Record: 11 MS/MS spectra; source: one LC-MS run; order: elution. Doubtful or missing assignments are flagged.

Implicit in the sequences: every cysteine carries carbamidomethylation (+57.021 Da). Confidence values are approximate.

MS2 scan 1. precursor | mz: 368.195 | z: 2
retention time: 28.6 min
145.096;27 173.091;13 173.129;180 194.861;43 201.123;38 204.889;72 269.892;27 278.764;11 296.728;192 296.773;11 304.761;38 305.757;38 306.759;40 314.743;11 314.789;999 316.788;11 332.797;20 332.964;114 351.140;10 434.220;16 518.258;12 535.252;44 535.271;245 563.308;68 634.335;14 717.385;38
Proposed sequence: TASELSK, 0.85
PTMs: none
Identified fragments: 145.096 is a2, 173.091 is b2, 563.308 is y5, 634.335 is y6

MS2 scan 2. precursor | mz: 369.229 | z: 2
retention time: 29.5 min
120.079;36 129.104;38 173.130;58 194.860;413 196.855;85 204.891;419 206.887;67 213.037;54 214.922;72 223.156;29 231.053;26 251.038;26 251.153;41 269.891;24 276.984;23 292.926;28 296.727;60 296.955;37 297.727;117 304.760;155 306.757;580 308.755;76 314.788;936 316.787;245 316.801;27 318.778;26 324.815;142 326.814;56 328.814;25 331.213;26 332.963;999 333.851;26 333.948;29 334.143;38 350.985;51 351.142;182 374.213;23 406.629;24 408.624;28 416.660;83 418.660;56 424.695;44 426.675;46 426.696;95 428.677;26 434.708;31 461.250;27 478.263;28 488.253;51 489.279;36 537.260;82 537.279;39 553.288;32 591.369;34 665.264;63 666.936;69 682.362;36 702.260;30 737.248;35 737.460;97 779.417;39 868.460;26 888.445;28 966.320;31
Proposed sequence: unknown

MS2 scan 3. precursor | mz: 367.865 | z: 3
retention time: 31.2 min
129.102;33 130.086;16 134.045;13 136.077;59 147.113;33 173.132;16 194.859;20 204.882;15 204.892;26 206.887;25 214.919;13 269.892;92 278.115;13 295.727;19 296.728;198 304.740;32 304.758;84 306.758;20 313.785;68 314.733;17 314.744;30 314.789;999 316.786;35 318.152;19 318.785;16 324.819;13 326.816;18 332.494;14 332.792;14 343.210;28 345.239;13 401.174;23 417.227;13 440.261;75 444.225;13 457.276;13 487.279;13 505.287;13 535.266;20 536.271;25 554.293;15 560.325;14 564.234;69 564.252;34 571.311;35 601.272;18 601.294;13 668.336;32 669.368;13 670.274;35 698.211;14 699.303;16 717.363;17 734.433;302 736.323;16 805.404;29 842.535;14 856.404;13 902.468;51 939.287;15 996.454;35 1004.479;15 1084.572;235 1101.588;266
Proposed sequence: KAPHYCVVK, 0.90
PTMs: only the fixed ones
Identified fragments: 129.102 is y1-H2O, 130.086 is y1-NH3, 136.077 is Imm-Y, 147.113 is y1, 173.132 is y3(2+), 417.227 is b4-NH3, 505.287 is y4, 668.336 is y5, 805.404 is y6, 856.404 is b7, 902.468 is y7, 1101.588 is precursor

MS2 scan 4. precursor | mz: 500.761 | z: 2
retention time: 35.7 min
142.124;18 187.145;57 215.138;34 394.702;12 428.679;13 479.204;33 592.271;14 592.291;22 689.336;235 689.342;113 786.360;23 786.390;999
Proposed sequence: ITPPISCGR, 0.99
PTMs: only the fixed ones
Identified fragments: 187.145 is a2, 215.138 is b2, 479.204 is y4, 592.291 is y5, 689.342 is y6, 786.390 is y7

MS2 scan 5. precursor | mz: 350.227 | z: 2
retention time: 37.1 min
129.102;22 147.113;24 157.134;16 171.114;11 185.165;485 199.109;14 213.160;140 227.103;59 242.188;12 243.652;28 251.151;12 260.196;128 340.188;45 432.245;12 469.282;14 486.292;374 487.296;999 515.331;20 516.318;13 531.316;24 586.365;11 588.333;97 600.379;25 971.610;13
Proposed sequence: no peptide assigned

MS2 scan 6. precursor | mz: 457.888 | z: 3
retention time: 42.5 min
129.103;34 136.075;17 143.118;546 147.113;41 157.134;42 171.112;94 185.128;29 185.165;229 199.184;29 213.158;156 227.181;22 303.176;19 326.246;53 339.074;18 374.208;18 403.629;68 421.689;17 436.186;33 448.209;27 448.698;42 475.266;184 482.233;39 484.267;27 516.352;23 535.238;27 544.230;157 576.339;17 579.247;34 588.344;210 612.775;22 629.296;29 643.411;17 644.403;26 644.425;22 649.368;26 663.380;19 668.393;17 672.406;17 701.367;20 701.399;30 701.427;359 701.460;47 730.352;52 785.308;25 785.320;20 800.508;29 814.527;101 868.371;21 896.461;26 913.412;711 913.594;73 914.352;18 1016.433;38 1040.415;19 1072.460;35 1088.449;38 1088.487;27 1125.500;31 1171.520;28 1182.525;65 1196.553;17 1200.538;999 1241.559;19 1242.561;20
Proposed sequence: no confident match

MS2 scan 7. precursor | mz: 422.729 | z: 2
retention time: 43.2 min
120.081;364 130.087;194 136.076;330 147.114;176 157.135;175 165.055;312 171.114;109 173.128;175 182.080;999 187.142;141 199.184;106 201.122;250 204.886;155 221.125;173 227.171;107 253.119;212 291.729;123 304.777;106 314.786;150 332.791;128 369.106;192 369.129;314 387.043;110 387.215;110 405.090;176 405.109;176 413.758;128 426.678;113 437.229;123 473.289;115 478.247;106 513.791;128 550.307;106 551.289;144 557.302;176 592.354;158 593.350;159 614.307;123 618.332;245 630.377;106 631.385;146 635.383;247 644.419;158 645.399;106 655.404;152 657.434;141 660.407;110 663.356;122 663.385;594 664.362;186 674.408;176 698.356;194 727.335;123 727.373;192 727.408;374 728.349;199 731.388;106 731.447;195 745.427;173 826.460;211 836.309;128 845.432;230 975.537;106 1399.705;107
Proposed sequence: not identified

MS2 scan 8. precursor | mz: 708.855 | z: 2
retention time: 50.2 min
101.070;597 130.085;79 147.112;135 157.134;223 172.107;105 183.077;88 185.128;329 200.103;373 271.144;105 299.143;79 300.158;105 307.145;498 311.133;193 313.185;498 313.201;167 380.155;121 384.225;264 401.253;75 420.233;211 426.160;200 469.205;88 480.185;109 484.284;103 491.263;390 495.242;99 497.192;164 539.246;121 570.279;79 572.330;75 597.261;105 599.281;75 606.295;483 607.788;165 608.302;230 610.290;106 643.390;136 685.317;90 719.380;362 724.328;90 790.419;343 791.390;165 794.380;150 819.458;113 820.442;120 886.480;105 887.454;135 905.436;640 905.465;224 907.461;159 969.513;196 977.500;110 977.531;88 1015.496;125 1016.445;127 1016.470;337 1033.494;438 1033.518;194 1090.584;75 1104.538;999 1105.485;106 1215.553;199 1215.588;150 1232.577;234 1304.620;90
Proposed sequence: LAQAQDALDALCK, 0.99
PTMs: only the fixed ones
Protein match: Tektin (TEKT2, A0A6D2WYS0)
Identified fragments: 101.070 is Imm-Q, 130.085 is y1-NH3, 147.112 is y1, 157.134 is a2, 172.107 is internal-AQ-CO, 185.128 is b2, 200.103 is internal-AQ, 300.158 is internal-DAL, 307.145 is y2, 313.185 is b3, 384.225 is b4, 420.233 is y3, 491.263 is y4, 606.295 is y5, 607.788 is y11-H2O(2+), 610.290 is b6-NH3, 719.380 is y6, 790.419 is y7, 905.436 is y8, 1015.496 is y9-H2O, 1016.470 is y9-NH3, 1033.494 is y9, 1104.538 is y10, 1215.553 is y11-NH3, 1232.577 is y11

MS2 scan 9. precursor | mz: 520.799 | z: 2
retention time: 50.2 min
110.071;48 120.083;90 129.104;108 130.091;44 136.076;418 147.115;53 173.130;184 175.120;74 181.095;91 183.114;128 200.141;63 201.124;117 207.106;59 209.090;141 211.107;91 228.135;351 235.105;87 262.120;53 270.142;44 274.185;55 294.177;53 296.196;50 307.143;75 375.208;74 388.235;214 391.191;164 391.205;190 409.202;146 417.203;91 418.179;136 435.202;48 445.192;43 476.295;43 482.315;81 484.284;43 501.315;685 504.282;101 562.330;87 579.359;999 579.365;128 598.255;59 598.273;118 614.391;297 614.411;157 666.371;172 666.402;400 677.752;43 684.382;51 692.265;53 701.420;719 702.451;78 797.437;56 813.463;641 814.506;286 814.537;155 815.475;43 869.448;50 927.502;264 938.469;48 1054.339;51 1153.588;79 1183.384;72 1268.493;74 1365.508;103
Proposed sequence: INFSPPLPR, 0.80
Identified fragments: 120.083 is Imm-F, 175.120 is y1, 200.141 is a2, 211.107 is b2-NH3, 228.135 is b2, 375.208 is b3, 482.315 is y4, 562.330 is y5-NH3, 579.359 is y5, 666.402 is y6, 813.463 is y7, 927.502 is y8

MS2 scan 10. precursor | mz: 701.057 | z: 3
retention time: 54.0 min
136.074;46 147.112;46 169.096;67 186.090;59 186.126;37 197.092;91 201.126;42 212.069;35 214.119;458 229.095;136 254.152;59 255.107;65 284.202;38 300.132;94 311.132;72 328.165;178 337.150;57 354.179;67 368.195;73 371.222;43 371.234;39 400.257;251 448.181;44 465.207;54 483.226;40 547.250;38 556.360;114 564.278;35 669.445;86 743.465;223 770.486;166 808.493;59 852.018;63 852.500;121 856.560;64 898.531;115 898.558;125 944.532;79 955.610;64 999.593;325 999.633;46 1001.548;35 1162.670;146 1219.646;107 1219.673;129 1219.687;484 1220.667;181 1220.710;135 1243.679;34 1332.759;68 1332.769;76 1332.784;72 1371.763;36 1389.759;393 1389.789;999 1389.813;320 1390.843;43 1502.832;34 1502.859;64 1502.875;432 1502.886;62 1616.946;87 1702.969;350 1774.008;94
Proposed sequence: VNNASLIGLGYTQTLRPGVK, 0.99
PTMs: none
Protein match: Non-selective voltage-gated ion channel VDAC3 (VDAC3, A0A6D2XZK0)
Identified fragments: 136.074 is Imm-Y, 147.112 is y1, 186.126 is a2, 197.092 is b2-NH3, 201.126 is internal-SL, 214.119 is b2, 229.095 is internal-NN, 254.152 is internal-PGV, 300.132 is internal-NNA, 311.132 is b3-NH3, 328.165 is b3, 400.257 is y4, 556.360 is y5, 669.445 is y6, 770.486 is y7, 808.493 is y15(2+), 898.558 is y8, 944.532 is y18(2+), 999.593 is y9, 1001.548 is y19(2+), 1162.670 is y10, 1219.673 is y11, 1220.667 is y11+i, 1332.759 is y12, 1371.763 is y13-H2O, 1389.789 is y13, 1502.875 is y14, 1702.969 is y16, 1774.008 is y17

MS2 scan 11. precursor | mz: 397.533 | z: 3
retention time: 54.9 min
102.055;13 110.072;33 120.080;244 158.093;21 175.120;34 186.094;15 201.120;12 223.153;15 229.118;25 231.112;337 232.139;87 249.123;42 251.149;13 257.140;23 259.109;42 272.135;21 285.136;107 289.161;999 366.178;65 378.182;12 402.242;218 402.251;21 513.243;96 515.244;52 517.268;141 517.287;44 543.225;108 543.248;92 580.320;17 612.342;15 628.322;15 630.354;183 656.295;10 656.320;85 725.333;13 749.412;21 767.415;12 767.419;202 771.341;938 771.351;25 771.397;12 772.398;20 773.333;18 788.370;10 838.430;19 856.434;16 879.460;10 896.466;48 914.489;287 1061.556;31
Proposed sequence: EFFHIDIGGR, 0.99
PTMs: none
Protein match: ADP/ATP translocase (SLC25A31, G2HGB9)
Identified fragments: 102.055 is a1, 110.072 is Imm-H, 120.080 is Imm-F, 158.093 is y1-NH3, 175.120 is y1, 223.153 is internal-HI-CO, 229.118 is internal-ID, 232.139 is y2, 249.123 is a2, 251.149 is internal-HI, 257.140 is internal-FH-CO, 259.109 is b2-H2O, 272.135 is y3-NH3, 285.136 is internal-FH, 289.161 is y3, 366.178 is internal-HID, 402.242 is y4, 513.243 is internal-FHID, 517.268 is y5, 543.225 is b4-H2O, 612.342 is y6-H2O, 630.354 is y6, 656.320 is b5-H2O, 749.412 is y7-H2O, 767.415 is y7, 771.351 is b6-H2O, 896.466 is y8-H2O, 914.489 is y8, 1061.556 is y9

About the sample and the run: Organisms in this study: Pan troglodytes and Pongo pygmaeus. Sample conditions: material: sperm cells. The proteins were cleaved with trypsin. The mass spectrometer used for acquisition was Orbitrap Fusion.